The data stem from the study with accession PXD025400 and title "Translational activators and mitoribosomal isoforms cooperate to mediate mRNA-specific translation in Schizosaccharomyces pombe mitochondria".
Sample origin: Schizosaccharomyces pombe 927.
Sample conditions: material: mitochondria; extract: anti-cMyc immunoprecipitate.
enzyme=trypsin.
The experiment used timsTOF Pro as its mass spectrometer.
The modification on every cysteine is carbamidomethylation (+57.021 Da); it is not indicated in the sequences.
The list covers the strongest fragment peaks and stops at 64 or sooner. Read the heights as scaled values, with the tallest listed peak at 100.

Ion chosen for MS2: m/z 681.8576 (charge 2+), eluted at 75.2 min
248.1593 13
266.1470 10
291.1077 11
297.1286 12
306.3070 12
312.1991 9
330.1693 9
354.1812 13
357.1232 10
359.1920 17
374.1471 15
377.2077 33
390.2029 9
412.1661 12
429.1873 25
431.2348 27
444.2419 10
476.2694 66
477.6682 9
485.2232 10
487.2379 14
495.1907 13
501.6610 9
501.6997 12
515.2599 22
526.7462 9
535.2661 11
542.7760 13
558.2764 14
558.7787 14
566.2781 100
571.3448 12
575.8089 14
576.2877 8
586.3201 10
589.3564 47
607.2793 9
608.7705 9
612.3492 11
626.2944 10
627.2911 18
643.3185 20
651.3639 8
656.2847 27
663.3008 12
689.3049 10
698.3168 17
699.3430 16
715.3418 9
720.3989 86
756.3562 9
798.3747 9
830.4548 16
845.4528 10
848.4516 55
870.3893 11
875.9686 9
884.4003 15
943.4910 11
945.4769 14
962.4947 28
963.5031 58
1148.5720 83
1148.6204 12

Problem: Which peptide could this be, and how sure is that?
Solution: TIWNQMLVETK
Certainty: confident, 99%

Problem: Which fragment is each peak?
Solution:
566.2781 → y9-NH3++
720.3989 → y6
1148.5720 → y9
476.2694 → y4
848.4516 → y7
589.3564 → y5
962.4947 → y8
429.1873 → int WNQ
515.2599 → b4
643.3185 → b5
359.1920 → y3-H2O
374.1471 → int NQM
945.4769 → y8-NH3
248.1593 → y2
571.3448 → y5-H2O
626.2944 → b5-NH3

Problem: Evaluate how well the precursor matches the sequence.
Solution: Theory gives m/z 681.8579; the error is then -0.5 ppm.

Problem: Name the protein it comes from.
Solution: Cytosine-containing mismatch-binding protein 1 (cmb1, Q10241), residues 32 to 42.

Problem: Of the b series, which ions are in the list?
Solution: b4 and b5.

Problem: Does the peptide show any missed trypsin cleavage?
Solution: Missed cleavages: none.